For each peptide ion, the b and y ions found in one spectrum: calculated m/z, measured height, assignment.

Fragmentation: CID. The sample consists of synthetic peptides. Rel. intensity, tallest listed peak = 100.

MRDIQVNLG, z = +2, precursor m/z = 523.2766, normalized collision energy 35
189.123 [4.0%] <y2>
303.166 [6.0%] <y3>
372.197 [1.0%] <b6^2+>
402.235 [5.0%] <y4>
403.176 [1.0%] <b3>
429.219 [12.0%] <b7^2+>
485.761 [100.0%] <b8^2+>
516.260 [3.0%] <b4>
644.318 [10.0%] <b5>
743.387 [16.0%] <b6>
857.430 [14.0%] <b7>

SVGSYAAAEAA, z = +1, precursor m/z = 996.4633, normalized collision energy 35
432.209 [4.5%] <y5>
503.246 [9.1%] <y6>
565.262 [6.1%] <b6>
636.299 [12.1%] <b7>
666.309 [4.5%] <y7>
707.336 [22.7%] <b8>
810.363 [7.6%] <y9>
836.378 [56.1%] <b9>
907.416 [100.0%] <b10>
909.431 [3.0%] <y10>

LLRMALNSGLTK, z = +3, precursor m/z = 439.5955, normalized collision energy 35
147.113 [6.1%] <y1>
227.175 [15.1%] <b2>
248.160 [6.1%] <y2>
253.153 [9.1%] <y5^2+>
257.662 [3.0%] <b4^2+>
293.181 [27.3%] <b5^2+>
310.174 [30.3%] <y6^2+>
349.723 [78.8%] <b6^2+>
361.245 [12.1%] <y3>
366.716 [15.1%] <y7^2+>
383.277 [12.1%] <b3>
402.235 [81.8%] <y8^2+>
406.744 [30.3%] <b7^2+>
418.266 [63.6%] <y4>
450.260 [6.1%] <b8^2+>
478.771 [3.0%] <b9^2+>
505.298 [66.7%] <y5>
535.313 [24.2%] <b10^2+>
545.805 [66.7%] <y10^2+>
585.354 [66.7%] <b5>
602.348 [60.6%] <y11^2+>
619.341 [100.0%] <y6>
698.438 [30.3%] <b6>
732.425 [12.1%] <y7>
803.462 [3.0%] <y8>
812.481 [6.1%] <b7>

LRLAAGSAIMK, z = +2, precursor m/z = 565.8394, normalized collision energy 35
270.192 [5.0%] <b2>
278.153 [26.0%] <y2>
370.724 [5.0%] <b8^2+>
391.237 [6.0%] <y3>
427.266 [5.0%] <b9^2+>
454.314 [2.0%] <b4>
462.274 [3.0%] <y4>
492.787 [2.0%] <b10^2+>
509.297 [3.0%] <y10^2+>
525.351 [4.0%] <b5>
549.307 [4.0%] <y5>
582.372 [2.0%] <b6>
606.328 [4.0%] <y6>
669.404 [4.0%] <b7>
677.365 [4.0%] <y7>
740.441 [42.0%] <b8>
748.402 [5.0%] <y8>
853.525 [100.0%] <b9>
861.486 [14.0%] <y9>
984.566 [51.0%] <b10>

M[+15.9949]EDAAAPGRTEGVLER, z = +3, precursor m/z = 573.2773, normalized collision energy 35
175.119 [1.0%] <y1>
277.085 [9.0%] <b2>
392.112 [11.0%] <b3>
417.246 [4.0%] <y3>
458.203 [2.0%] <b9^2+>
463.149 [10.0%] <b4>
480.267 [1.0%] <y8^2+>
508.778 [3.0%] <y9^2+>
516.314 [7.0%] <y4>
534.186 [8.0%] <b5>
557.304 [59.0%] <y10^2+>
592.823 [34.0%] <y11^2+>
605.224 [8.0%] <b6>
628.341 [39.0%] <y12^2+>
663.860 [54.0%] <y13^2+>
702.378 [2.0%] <y6>
721.373 [100.0%] <y14^2+>
759.298 [2.0%] <b8>
772.357 [1.0%] <b15^2+>
785.895 [13.0%] <y15^2+>
803.426 [2.0%] <y7>

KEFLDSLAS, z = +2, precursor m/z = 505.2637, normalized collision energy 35
177.087 [6.0%] <y2>
258.145 [1.0%] <b2>
377.203 [7.0%] <y4>
405.213 [4.0%] <b3>
417.224 [17.0%] <b7^2+>
452.742 [100.0%] <b8^2+>
492.230 [6.0%] <y5>
518.297 [14.0%] <b4>
605.314 [3.0%] <y6>
633.324 [16.0%] <b5>
720.356 [7.0%] <b6>
752.383 [2.0%] <y7>
833.440 [59.0%] <b7>
904.477 [60.0%] <b8>

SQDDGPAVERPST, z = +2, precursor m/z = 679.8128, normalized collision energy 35
216.098 [7.0%] <b2>
304.150 [18.0%] <y3>
331.125 [6.0%] <b3>
428.730 [4.0%] <y8^2+>
446.152 [18.0%] <b4>
460.251 [48.0%] <y4>
503.173 [7.0%] <b5>
528.241 [4.0%] <b10^2+>
572.267 [12.0%] <y11^2+>
576.768 [4.0%] <b11^2+>
589.294 [100.0%] <y5>
600.226 [4.0%] <b6>
620.284 [50.0%] <b12^2+>
636.297 [8.0%] <y12^2+>
671.263 [40.0%] <b7>
688.362 [36.0%] <y6>
759.400 [5.0%] <y7>
770.332 [43.0%] <b8>
856.452 [34.0%] <y8>
899.374 [24.0%] <b9>
913.474 [43.0%] <y9>
1028.501 [16.0%] <y10>
1055.475 [49.0%] <b10>
1143.528 [38.0%] <y11>

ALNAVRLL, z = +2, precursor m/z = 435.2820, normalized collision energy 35
132.102 [2.0%] <y1>
185.128 [31.0%] <b2>
245.186 [13.0%] <y2>
299.171 [16.0%] <b3>
313.193 [3.0%] <b6^2+>
343.221 [40.0%] <y6^2+>
370.208 [45.0%] <b4>
399.763 [6.0%] <y7^2+>
401.287 [24.0%] <y3>
469.277 [15.0%] <b5>
500.355 [56.0%] <y4>
571.393 [32.0%] <y5>
625.378 [16.0%] <b6>
685.436 [100.0%] <y6>
738.462 [14.0%] <b7>